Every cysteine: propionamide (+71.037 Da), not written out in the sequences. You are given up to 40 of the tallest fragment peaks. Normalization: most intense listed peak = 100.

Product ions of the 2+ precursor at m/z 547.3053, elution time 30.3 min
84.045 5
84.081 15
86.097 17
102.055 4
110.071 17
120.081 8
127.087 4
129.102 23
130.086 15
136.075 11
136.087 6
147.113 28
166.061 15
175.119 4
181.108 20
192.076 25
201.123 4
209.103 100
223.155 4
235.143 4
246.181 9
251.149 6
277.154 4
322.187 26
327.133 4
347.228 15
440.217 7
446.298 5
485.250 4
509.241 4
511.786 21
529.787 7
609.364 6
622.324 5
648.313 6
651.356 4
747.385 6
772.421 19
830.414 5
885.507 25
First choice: AHLYYVTVK
Est. probability: 99%
Monoisotopic mass: 1092.5968 Da | Explained intensity: 82% | Backbone bonds with an ion: 8 of 8 | Source protein: Acyl-coenzyme A oxidase (ACOX2, A0AAA9TCA5) | Protein positions: 546-554 | Order not shown by the fragments: none
Identified fragments:
84.045 5 ?
84.081 15 K-NH3 immonium
86.097 17 L/I immonium
102.055 4 ?
110.071 17 H immonium
120.081 8 ?
127.087 4 ?
129.102 23 y1-H2O
130.086 15 y1-NH3
136.075 11 Y immonium
136.087 6 ?
147.113 28 y1
166.061 15 ?
175.119 4 ?
181.108 20 a2
192.076 25 ?
201.123 4 VT internal
209.103 100 b2
223.155 4 HL-CO internal
235.143 4 ?
246.181 9 y2
251.149 6 HL internal
277.154 4 LY internal
322.187 26 b3
327.133 4 YY internal
347.228 15 y3
440.217 7 LYY internal
446.298 5 y4
485.250 4 b4
509.241 4 ?
511.786 21 y8^2
529.787 7 ?
609.364 6 y5
622.324 5 ?
648.313 6 b5
651.356 4 ?
747.385 6 b6
772.421 19 y6
830.414 5 b7-H2O
885.507 25 y7

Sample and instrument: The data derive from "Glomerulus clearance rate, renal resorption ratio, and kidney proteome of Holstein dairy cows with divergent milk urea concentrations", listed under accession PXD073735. organism=Bos taurus. Experimental condition: strain: German Holstein; material: kidney cortex and medulla; medium: total mixed ration, 15% crude protein. Digestion: trypsin. Data acquired on Q Exactive HF.